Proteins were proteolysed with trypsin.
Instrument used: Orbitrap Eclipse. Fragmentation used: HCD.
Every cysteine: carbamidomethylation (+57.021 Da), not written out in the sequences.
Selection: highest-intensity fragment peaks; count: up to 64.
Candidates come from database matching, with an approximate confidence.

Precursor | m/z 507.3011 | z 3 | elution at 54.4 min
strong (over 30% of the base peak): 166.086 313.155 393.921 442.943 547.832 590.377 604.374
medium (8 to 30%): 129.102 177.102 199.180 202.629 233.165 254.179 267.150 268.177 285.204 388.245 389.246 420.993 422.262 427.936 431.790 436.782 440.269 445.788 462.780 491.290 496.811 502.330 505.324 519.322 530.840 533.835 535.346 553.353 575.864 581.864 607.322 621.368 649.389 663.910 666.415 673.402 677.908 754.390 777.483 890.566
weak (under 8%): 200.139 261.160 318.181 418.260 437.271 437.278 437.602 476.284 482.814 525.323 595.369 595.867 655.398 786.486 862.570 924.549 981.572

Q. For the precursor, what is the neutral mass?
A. Result 1518.881 Da; calc: (m/z − 1.00728) × 3.

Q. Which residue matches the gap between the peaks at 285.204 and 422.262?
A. Between the peaks lies a gap of 137.058, matching histidine (H), for which the residue mass is 137.059.

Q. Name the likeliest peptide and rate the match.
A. RKHLGGKILGFFF, probability 99%

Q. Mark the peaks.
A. [(166.086, "y1"), (202.629, "b3-H2O++"), (268.177, "b4++"), (285.204, "b2"), (313.155, "y2"), (318.181, "int LGF"), (389.246, "b7++"), (422.262, "b3"), (436.782, "b8-H2O++"), (437.278, "b8-NH3++"), (445.788, "b8++"), (502.330, "b9++"), (530.840, "b10++"), (535.346, "b4"), (595.369, "b11-H2O++"), (595.867, "b11-H2O++ isotope"), (604.374, "b11++"), (649.389, "b6"), (677.908, "b12++"), (777.483, "b7"), (862.570, "a8"), (890.566, "b8")]

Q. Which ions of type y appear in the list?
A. y1 and y2.

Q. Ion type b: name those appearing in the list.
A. b2, b3, b4, b6, b7, b8, b9, b10, b11 and b12.